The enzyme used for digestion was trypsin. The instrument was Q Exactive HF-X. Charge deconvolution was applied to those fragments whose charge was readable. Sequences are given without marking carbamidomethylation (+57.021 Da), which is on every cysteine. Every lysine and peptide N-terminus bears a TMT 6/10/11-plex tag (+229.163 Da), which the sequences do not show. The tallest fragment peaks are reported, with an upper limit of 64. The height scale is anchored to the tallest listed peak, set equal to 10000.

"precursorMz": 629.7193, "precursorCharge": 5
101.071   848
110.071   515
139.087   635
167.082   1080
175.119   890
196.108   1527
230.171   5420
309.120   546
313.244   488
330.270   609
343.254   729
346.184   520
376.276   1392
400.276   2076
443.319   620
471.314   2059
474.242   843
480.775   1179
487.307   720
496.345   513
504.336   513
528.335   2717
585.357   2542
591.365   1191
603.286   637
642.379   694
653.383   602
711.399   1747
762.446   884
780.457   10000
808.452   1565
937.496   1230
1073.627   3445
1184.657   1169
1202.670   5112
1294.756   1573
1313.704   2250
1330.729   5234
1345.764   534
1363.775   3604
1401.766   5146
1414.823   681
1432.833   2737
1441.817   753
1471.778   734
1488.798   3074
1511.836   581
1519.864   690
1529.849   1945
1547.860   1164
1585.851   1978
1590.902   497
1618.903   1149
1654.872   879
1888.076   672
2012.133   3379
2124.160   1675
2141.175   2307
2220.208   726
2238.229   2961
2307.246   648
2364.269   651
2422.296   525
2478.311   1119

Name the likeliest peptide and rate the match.
1) LGAGGGS(+79.97)PEKS(+79.97)PSAQELKEQGNR	firm, 99%

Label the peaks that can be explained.
Imm-Q: 101.071
y1: 175.119
tag ion: 230.171
b1: 343.254
y3: 346.184
b2: 400.276
a3: 443.319
b3: 471.314
y4: 474.242
y6^2+: 480.775
internal EK: 487.307
b4: 528.335
b5: 585.357
y5: 603.286
b6: 642.379
b7-H3PO4: 711.399
b8-H3PO4: 808.452
b9-H3PO4: 937.496
y7: 1073.627
y8-H2O: 1184.657
y8: 1202.670
b10-H3PO4: 1294.756
y9-NH3: 1313.704
y9: 1330.729
y10: 1401.766
y11-NH3: 1471.778
y11: 1488.798
y12: 1585.851
y13-H3PO4: 1654.872
y14-H3PO4: 2012.133
y15-H3PO4: 2141.175
y16-H3PO4: 2238.229